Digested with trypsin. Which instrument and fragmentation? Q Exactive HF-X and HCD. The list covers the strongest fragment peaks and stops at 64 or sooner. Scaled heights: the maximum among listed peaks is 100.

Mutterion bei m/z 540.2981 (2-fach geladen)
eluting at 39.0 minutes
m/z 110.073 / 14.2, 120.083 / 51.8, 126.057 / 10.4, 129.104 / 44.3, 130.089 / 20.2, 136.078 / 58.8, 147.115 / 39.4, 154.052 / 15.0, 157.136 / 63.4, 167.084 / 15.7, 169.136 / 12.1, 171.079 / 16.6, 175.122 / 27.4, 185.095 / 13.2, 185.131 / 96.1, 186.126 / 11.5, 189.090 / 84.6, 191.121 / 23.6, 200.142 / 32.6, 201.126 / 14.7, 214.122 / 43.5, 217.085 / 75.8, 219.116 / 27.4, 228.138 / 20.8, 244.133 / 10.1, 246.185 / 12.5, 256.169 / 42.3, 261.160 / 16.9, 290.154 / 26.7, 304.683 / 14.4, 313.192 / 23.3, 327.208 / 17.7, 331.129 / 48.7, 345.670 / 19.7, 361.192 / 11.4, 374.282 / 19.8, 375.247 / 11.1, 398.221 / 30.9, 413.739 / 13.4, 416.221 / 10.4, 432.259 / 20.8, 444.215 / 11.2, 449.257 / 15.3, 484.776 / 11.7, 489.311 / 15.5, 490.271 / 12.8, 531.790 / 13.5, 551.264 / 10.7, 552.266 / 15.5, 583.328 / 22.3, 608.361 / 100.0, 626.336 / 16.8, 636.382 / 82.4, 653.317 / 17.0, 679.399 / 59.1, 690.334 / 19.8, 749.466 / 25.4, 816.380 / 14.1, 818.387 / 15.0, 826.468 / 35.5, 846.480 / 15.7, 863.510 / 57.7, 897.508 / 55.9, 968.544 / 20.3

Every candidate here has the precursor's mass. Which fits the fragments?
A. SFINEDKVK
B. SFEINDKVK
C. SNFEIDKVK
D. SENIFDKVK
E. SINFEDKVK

Answer: D (SENIFDKVK).

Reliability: high, 99%
Explained peaks: a_2 189.090, y_5 636.382, b_2 217.085, y_7 863.510, imm. F 120.083, b_3 331.129, y_1-H2O 129.104, y_1 147.115, y_6 749.466, y_7^2 432.259, y_1-NH3 130.089, y_3 374.282, y_7-NH3 846.480, y_4 489.311, prec-NH3^2 531.790, int(FDKV) 490.271, y_2 246.185, b_4 444.215, a_4 416.221